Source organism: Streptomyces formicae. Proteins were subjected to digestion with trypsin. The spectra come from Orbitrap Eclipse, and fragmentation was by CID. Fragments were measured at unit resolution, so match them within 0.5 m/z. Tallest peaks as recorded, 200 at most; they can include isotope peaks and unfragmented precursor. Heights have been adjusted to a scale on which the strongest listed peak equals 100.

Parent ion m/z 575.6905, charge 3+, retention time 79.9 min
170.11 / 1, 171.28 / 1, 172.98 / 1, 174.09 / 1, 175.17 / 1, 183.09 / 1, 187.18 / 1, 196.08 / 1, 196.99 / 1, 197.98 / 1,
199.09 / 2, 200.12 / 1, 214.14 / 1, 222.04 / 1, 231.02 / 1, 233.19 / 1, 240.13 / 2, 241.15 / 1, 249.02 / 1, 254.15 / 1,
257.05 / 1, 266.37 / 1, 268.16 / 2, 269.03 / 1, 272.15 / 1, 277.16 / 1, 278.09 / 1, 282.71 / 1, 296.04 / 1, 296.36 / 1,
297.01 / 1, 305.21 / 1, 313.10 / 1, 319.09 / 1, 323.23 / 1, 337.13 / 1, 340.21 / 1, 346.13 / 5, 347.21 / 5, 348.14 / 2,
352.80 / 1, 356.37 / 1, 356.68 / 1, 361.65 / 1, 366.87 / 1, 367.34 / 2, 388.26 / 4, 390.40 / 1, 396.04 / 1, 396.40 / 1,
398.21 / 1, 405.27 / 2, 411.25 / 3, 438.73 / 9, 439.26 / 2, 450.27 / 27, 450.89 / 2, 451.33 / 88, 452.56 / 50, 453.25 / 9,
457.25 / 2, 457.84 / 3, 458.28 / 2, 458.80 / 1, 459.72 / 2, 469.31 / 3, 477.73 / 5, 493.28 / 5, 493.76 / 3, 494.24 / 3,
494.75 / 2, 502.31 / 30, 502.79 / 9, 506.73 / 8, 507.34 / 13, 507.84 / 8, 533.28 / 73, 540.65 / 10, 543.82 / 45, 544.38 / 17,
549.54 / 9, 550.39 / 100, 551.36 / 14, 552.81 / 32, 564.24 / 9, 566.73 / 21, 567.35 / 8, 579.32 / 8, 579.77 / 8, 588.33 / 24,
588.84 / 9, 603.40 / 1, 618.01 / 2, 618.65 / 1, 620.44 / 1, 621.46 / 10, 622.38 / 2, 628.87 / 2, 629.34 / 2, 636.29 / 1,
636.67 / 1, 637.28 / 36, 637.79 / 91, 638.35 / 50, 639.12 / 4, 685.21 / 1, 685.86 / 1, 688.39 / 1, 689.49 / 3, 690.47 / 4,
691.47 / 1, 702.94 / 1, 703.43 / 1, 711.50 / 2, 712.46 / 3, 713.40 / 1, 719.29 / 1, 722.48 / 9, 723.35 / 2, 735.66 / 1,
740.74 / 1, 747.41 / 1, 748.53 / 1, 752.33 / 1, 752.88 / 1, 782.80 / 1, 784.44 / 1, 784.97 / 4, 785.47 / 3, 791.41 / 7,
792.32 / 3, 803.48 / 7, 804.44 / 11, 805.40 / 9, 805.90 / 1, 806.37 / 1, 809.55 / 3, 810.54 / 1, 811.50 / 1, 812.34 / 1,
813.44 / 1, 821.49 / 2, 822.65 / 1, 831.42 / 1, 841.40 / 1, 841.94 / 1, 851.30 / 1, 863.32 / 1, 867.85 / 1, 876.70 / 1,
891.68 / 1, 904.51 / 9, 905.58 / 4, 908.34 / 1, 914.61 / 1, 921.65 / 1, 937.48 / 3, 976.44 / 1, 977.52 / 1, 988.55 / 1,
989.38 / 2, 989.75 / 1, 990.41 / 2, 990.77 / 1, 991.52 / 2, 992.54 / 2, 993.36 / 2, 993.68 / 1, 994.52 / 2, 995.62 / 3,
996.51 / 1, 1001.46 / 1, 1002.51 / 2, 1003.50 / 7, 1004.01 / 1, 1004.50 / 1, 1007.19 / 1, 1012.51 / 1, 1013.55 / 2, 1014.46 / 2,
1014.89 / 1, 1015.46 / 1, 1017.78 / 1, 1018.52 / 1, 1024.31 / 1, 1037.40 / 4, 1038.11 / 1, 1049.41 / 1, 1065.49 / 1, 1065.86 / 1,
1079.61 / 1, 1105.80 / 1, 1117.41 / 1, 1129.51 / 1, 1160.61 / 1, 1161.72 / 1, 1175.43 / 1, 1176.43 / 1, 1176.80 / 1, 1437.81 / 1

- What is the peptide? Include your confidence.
  [TMTpro]-NAFPGIVTAVK[TMTpro] - 99%

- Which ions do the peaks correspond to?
  411.25: y5^2
451.33: y1
453.25: b6^2
493.28: b7-H2O^2
502.31: b7^2
543.82: b8-H2O^2
550.39: y2
551.36: y2 13C
552.81: b8^2
579.32: b9-H2O^2
588.33: b9^2
621.46: y3
622.38: y3 13C
637.28: b3
637.79: b10^2
722.48: y4
723.35: y4 13C
791.41: b5
792.32: b5 13C
804.44: y5-NH3
904.51: b6
905.58: b6 13C
1003.50: b7

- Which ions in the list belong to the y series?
  y1, y2, y3, y4 and y5.